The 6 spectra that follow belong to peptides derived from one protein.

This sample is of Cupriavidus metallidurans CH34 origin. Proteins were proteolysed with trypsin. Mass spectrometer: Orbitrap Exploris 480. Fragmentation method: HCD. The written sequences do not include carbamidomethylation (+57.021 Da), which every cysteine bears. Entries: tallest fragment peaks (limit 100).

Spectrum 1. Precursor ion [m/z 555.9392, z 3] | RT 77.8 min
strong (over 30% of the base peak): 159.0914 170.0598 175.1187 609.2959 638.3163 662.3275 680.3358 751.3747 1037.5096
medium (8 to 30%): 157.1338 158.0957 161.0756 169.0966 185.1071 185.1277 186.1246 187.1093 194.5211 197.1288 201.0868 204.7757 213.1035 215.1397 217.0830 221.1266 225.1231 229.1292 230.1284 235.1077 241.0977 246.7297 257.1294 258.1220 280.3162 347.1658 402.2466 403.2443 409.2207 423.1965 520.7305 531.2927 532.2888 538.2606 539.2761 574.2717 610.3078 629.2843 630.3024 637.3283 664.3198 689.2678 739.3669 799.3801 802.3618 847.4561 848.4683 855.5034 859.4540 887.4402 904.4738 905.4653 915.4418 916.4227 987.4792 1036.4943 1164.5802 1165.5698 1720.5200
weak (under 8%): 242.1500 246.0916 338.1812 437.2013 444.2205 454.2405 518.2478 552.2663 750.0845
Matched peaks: 161.08 [a2], 175.12 [y1], 229.13 [y2-NH3], 409.22 [y3], 538.26 [y4], 609.30 [y5], 662.33 [y6-H2O], 680.34 [y6], 689.27 [b6], 739.37 [y13^2], 751.37 [y7], 802.36 [b7], 887.44 [a8], 915.44 [b8]
First choice: GMNDRDLLAAAEYAR
Confidence: very strong, 99%

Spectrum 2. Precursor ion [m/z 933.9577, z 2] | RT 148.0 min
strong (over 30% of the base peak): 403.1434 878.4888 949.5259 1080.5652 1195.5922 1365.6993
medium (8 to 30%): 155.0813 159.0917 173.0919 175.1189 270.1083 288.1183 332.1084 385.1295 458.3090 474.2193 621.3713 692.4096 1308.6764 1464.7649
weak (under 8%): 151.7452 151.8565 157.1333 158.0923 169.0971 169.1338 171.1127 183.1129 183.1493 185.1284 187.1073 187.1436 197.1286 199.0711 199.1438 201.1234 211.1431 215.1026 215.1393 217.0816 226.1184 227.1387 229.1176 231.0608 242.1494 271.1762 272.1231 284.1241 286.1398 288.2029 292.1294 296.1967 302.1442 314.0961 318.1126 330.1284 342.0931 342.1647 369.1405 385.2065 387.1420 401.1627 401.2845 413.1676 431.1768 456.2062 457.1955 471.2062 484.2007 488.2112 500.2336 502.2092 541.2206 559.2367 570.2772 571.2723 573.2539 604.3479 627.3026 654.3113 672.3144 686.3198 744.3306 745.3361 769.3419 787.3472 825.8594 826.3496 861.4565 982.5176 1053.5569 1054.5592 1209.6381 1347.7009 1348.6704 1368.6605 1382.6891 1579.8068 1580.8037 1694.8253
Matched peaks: 155.08 [b2-H2O], 158.09 [y1-NH3], 159.09 [imm(W)], 171.11 [int GL], 173.09 [b2], 175.12 [y1], 187.11 [int DV-CO], 199.07 [int TD-H2O], 201.12 [int LD-CO], 215.10 [int DV], 217.08 [int TD], 229.12 [int LD], 231.06 [int DD], 270.11 [b3-H2O], 271.18 [y2-NH3], 272.12 [int DVG], 286.14 [int GLD], 288.12 [b3], 288.20 [y2], 292.13 [int AYG], 314.10 [int TDD-H2O], 318.11 [int DMA], 330.13 [int DDV], 332.11 [int TDD], 385.21 [int DVGL], 401.28 [y3], 403.14 [b4], 431.18 [int TDDV], 458.31 [y4], 474.22 [a5], 484.20 [b5-H2O], 502.21 [b5], 541.22 [b6-H2O], 559.24 [b6], 604.35 [y5-NH3], 621.37 [y5], 654.31 [b7-H2O], 672.31 [b7], 692.41 [y6], 769.34 [b8-H2O], 787.35 [b8], 861.46 [y7-NH3], 878.49 [y7], 949.53 [y8], 1080.57 [y9], 1195.59 [y10], 1308.68 [y11], 1348.67 [y12-NH3], 1365.70 [y12], 1464.76 [y13], 1579.81 [y14], 1580.80 [y14 iso1], 1694.83 [y15]
First choice: ATDDVGLDMAWAYGLIR
Confidence: very strong, 99%

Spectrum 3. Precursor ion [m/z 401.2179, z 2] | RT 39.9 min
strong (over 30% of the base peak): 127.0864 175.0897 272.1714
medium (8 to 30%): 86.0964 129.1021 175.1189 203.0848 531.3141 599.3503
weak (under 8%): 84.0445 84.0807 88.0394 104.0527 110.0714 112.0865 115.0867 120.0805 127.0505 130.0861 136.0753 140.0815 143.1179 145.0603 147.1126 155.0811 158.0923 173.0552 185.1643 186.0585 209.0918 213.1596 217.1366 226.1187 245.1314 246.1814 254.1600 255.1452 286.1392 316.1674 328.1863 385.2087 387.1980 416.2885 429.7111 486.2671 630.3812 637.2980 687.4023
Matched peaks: 86.10 [imm(L/I)], 88.04 [imm(D)], 104.05 [imm(M)], 112.09 [imm(R-NH3)], 158.09 [y1-NH3], 175.09 [a2], 175.12 [y1], 185.16 [int LV-CO], 203.08 [b2], 213.16 [int LV], 217.14 [int ML-CO], 245.13 [int ML], 254.16 [y2-H2O], 255.15 [y2-NH3], 272.17 [y2], 316.17 [b3], 328.19 [int LVD], 387.20 [y3], 486.27 [y4], 599.35 [y5]
First choice: AMLVDPR
Confidence: very strong, 99%
Likely interfering peptide: DGVDGLVK (2+), giving 147.11 [y1], 173.06 [b2], 246.18 [y2], 416.29 [y4], 531.31 [y5], 630.38 [y6], 687.40 [y7]

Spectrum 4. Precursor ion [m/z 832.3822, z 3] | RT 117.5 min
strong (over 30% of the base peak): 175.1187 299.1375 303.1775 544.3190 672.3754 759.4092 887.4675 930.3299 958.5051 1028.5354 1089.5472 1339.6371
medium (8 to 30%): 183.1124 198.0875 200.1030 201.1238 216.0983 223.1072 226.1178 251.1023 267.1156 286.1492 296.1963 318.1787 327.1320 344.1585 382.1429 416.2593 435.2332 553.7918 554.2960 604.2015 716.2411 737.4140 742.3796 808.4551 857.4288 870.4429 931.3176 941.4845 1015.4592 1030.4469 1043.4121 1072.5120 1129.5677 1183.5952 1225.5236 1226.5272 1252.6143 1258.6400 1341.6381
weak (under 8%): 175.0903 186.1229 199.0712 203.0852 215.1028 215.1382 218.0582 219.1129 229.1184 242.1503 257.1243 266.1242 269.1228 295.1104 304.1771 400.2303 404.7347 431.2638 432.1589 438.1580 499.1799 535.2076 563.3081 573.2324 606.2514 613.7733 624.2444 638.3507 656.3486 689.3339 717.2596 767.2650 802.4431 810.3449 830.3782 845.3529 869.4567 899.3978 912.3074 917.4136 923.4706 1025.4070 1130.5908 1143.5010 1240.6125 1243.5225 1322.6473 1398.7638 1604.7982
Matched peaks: 175.09 [int MA-CO], 175.12 [y1], 183.11 [int IS-H2O], 198.09 [int QS-H2O], 200.10 [int AQ], 201.12 [int IS], 203.09 [int MA], 215.10 [int VD], 216.10 [int QS], 218.06 [int GC], 223.11 [int SY-CO], 229.12 [int DL], 242.15 [int QI], 251.10 [int SY], 257.12 [int QQ], 267.12 [int YM-CO], 286.15 [y2-NH3], 295.11 [int YM], 299.14 [a2], 303.18 [y2], 327.13 [b2], 344.16 [int QSQ], 382.14 [int SYM], 416.26 [y3], 435.23 [y7-H2O^2], 499.18 [b4], 544.32 [y4], 672.38 [y5], 716.24 [b6], 742.38 [y6-NH3], 759.41 [y6], 869.46 [y7-H2O], 870.44 [y7-NH3], 887.47 [y7], 912.31 [b8-H2O], 930.33 [b8], 941.48 [y8-NH3], 958.51 [y8], 1025.41 [b9-H2O], 1043.41 [b9], 1072.51 [y9-NH3], 1089.55 [y9], 1225.52 [b11-H2O], 1226.53 [b11-H2O iso1], 1243.52 [b11], 1252.61 [y10], 1339.64 [y11]
First choice: YYGDGCVDLISYMAQSQQIQR
Confidence: very strong, 99%

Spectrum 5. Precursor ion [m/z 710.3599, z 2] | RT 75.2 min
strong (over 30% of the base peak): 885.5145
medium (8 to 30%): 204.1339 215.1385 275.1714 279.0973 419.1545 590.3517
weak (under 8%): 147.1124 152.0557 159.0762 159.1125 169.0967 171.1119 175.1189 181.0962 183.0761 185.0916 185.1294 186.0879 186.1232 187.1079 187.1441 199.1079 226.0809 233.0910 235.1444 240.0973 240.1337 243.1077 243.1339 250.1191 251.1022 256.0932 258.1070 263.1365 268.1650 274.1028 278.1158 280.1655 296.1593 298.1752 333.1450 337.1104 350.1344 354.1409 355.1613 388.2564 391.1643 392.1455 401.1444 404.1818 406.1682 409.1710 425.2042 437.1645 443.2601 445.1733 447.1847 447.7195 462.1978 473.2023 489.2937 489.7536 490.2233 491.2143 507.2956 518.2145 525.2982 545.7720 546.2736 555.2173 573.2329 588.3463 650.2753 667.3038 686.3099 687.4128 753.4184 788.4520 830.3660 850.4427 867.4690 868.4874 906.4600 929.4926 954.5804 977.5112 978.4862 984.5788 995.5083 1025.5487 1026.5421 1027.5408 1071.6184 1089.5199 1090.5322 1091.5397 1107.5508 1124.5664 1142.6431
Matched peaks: 147.11 [y1], 183.08 [b2], 186.12 [y2-H2O], 187.11 [y2-NH3], 204.13 [y2], 268.17 [a3], 275.17 [y3], 296.16 [b3], 388.26 [y4], 425.20 [b4], 489.29 [y5], 489.75 [y9-NH3^2], 590.35 [y6], 650.28 [b6-NH3], 667.30 [b6], 753.42 [y7], 830.37 [b7], 850.44 [y8-NH3], 867.47 [y8], 977.51 [y9-H2O], 978.49 [y9-NH3], 995.51 [y9], 1107.55 [y10-NH3], 1124.57 [y10]
First choice: [Gln->pyro-Glu]-QALEQNYTTLAGK
Confidence: very strong, 99%
Likely interfering peptide: YDASVPTVVGAVSR (2+), giving 175.12 [y1], 279.10 [b2], 350.13 [b3], 437.16 [b4], 588.35 [y6], 687.41 [y7], 885.51 [y9], 984.58 [y10], 1071.62 [y11]

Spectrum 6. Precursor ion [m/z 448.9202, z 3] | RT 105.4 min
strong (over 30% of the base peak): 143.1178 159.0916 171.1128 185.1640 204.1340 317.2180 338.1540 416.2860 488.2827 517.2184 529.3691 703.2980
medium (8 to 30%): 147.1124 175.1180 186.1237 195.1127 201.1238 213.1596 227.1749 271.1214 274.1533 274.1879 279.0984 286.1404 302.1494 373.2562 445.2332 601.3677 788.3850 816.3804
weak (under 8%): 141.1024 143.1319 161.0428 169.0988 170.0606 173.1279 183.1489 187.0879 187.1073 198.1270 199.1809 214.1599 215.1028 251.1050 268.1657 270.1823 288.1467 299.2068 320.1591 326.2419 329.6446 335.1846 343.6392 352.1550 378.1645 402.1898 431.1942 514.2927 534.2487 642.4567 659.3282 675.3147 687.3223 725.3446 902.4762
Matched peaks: 143.12 [int LG-CO], 147.11 [y1], 159.09 [imm(W)], 171.11 [int LG], 185.16 [int LV-CO], 186.12 [y2-H2O], 187.11 [y2-NH3], 199.18 [int LL-CO], 204.13 [y2], 213.16 [int LV], 227.17 [int LL], 270.18 [int VLG], 271.12 [b2-NH3], 288.15 [b2], 299.21 [y3-H2O], 317.22 [y3], 326.24 [int LLV], 343.64 [b5-NH3^2], 352.16 [b5^2], 402.19 [b3], 416.29 [y4], 517.22 [b4], 529.37 [y5], 642.46 [y6], 703.30 [b5], 788.39 [a6], 816.38 [b6]
First choice: MRNDWLLVLGK
Confidence: very strong, 99%

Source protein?
Soluble lytic murein transglycosylase (Rmet_0176, Q1LS14).

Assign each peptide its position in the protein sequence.
MRNDWLLVLGK (129-139), AMLVDPR (182-188), YYGDGCVDLISYMAQSQQIQR (189-209), QALEQNYTTLAGK (218-230), GMNDRDLLAAAEYAR (439-453), ATDDVGLDMAWAYGLIR (489-505).

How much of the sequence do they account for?
13% (84 of 655 residues).